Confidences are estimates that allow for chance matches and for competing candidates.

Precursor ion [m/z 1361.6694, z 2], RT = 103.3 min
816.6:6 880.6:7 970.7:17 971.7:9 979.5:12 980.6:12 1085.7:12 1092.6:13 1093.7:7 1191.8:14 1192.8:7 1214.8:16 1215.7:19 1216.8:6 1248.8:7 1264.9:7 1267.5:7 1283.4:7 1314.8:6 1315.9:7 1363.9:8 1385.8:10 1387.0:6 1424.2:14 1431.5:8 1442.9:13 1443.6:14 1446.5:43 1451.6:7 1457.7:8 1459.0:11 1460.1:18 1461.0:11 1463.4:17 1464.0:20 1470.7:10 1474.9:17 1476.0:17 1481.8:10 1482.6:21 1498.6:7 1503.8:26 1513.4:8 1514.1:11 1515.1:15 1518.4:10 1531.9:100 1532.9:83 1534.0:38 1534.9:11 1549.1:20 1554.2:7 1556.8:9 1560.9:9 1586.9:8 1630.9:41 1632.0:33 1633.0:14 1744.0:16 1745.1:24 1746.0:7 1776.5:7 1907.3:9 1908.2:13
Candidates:
1. ALQEACEAYLVGLFEDTNLCAIHAK [0.90]
Source protein: Histone H3.1 (H3C1, P68431) | Protein positions: 92-116 | Taxon: Homo sapiens | Neutral mass: 2721.324 Da
Marked peaks: 816.6 b8; 970.7 y9; 971.7 y9 iso1; 979.5 b9; 1085.7 y10; 1092.6 b10; 1093.7 b10 iso1; 1191.8 b11; 1192.8 b11 iso1; 1214.8 y11; 1248.8 b12; 1474.9 y13; 1476.0 y13 iso1; 1531.9 y14; 1532.9 y14 iso1; 1630.9 y15; 1632.0 y15 iso1; 1744.0 y16

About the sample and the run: The sample material stems from Homo sapiens. Conditions of this sample: material: cancer cells. Enzyme used for proteolysis: trypsin. Instrument: LTQ Orbitrap Velos (fragmentation by CID). Fragments were measured at unit resolution, so match them within 0.5 m/z.